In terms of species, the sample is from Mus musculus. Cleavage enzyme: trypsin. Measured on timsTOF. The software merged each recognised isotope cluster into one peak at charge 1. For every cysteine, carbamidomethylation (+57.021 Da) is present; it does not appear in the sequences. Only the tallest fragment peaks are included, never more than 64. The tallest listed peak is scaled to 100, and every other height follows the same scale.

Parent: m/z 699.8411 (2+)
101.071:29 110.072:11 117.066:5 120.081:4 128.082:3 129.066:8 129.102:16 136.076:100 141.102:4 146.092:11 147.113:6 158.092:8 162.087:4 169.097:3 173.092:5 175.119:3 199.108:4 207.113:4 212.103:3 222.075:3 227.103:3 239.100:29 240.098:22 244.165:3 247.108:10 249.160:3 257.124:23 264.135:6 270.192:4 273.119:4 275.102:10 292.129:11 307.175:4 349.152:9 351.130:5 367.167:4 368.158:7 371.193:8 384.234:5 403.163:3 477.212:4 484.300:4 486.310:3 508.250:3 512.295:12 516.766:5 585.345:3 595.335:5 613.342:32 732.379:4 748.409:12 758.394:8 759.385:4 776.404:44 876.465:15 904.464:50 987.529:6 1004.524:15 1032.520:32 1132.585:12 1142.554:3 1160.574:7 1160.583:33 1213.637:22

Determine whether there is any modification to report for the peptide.
No, none.

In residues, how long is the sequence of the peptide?
11 amino acid residues.

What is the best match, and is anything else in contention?
RINQTYQQQYG
Reliability: confident
Alternative assignments: nothing close

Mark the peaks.
101.071 is imm(Q) | 136.076 is imm(Y) | 239.100 is y2 | 257.124 is int(QQ) | 264.135 is int(YQ-CO) | 270.192 is b2 | 292.129 is int(YQ) | 307.175 is b5²⁺ | 349.152 is y3-H2O | 367.167 is y3 | 384.234 is b3 | 477.212 is y4-H2O | 484.300 is a4 | 508.250 is b8-NH3²⁺ | 512.295 is b4 | 516.766 is b8²⁺ | 585.345 is a5 | 595.335 is b5-H2O | 613.342 is b5 | 748.409 is a6 | 758.394 is b6-H2O | 759.385 is b6-NH3 | 776.404 is b6 | 876.465 is a7 | 904.464 is b7 | 1004.524 is a8 | 1032.520 is b8 | 1132.585 is a9 | 1160.583 is b9

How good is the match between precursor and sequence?
The m/z calculates to 699.8417, so the error is -0.8 ppm.

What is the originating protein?
Annexin A4 (Anxa4, P97429), residues 123 to 133.